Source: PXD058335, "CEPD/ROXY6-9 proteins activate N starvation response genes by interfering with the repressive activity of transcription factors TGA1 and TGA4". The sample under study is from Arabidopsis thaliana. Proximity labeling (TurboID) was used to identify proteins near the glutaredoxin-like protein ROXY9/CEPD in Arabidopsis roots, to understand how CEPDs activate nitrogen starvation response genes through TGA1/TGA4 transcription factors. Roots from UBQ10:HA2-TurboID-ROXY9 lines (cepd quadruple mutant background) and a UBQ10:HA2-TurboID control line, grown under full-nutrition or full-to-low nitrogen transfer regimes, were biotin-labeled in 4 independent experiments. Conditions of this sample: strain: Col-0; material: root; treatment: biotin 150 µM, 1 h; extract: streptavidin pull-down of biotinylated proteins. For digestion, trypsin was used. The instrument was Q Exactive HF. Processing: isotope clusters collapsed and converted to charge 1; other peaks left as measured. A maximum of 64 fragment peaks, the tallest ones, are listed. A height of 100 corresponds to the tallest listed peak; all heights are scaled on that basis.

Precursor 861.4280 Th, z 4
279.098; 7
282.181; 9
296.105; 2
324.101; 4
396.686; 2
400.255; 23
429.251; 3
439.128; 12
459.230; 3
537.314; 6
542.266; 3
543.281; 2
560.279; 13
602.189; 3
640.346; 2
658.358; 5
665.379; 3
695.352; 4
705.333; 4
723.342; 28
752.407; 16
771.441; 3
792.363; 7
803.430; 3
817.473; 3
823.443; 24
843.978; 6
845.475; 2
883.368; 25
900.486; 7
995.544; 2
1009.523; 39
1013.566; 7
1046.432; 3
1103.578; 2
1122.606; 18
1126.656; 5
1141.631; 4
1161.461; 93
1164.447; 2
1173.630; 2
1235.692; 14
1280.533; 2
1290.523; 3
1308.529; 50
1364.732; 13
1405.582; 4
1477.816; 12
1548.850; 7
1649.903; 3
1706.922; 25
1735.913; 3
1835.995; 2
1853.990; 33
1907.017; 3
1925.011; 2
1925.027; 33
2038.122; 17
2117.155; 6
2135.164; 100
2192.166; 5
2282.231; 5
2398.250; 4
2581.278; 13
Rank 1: RSNTTYC(cam)YDFPLAFGTALELLWASQHPGVK
Match probability: 0.99
Modified residues: carbamidomethylation on C7
Chemical formula: C158H232N40O45S
Calculated monoisotopic mass: 3441.6816 Da
Explained intensity: 88%
Bond coverage: 23 of 29
Fragment matches: 279.098 is internal YD, 282.181 is internal PLA, 296.105 is internal YC(cam)-CO, 324.101 is internal YC(cam), 400.255 is y(4), 429.251 is internal FPLA, 439.128 is internal C(cam)YD, 459.230 is b(4), 537.314 is y(5), 542.266 is b(5)-H2O, 560.279 is b(5), 602.189 is internal YC(cam)YD, 665.379 is y(6), 695.352 is a(6), 705.333 is b(6)-H2O, 723.342 is b(6), 752.407 is y(7), 823.443 is y(8), 883.368 is b(7), 1009.523 is y(9), 1046.432 is b(8), 1122.606 is y(10), 1161.461 is b(9), 1235.692 is y(11), 1280.533 is a(10), 1290.523 is b(10)-H2O, 1308.529 is b(10), 1364.732 is y(12), 1405.582 is b(11), 1477.816 is y(13), 1548.850 is y(14), 1649.903 is y(15), 1706.922 is y(16), 1835.995 is y(17)-H2O, 1853.990 is y(17), 1907.017 is y(18)-H2O, 1925.027 is y(18), 2038.122 is y(19), 2117.155 is y(20)-H2O, 2135.164 is y(20), 2282.231 is y(21)